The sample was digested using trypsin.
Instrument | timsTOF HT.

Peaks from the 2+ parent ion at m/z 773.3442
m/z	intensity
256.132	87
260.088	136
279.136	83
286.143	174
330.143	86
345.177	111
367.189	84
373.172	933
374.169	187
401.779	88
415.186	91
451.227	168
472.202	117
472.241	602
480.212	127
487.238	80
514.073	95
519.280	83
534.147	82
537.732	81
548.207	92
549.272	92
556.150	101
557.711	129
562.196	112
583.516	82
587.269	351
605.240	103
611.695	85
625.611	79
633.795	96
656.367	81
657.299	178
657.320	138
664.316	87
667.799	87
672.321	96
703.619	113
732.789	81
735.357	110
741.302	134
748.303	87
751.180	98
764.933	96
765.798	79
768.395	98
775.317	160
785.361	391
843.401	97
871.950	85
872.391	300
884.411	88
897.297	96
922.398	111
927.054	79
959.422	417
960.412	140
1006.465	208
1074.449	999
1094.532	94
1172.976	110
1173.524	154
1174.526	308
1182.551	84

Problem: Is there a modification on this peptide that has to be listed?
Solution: No.

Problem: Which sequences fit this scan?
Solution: DSGLVDSSGNYFER (prob. 99%)

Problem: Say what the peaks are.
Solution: 1074.449 [y(9)], 373.172 [b(4)], 472.241 [b(5)], 959.422 [y(8)], 785.361 [y(6)], 587.269 [b(6)], 872.391 [y(7)], 451.227 [y(3)], 1173.524 [y(10)], 260.088 [b(3)], 480.212 [y(8)^2+], 345.177 [a(4)], 672.321 [y(12)^2+], 537.732 [y(9)^2+]

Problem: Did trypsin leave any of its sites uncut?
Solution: No missed cleavages.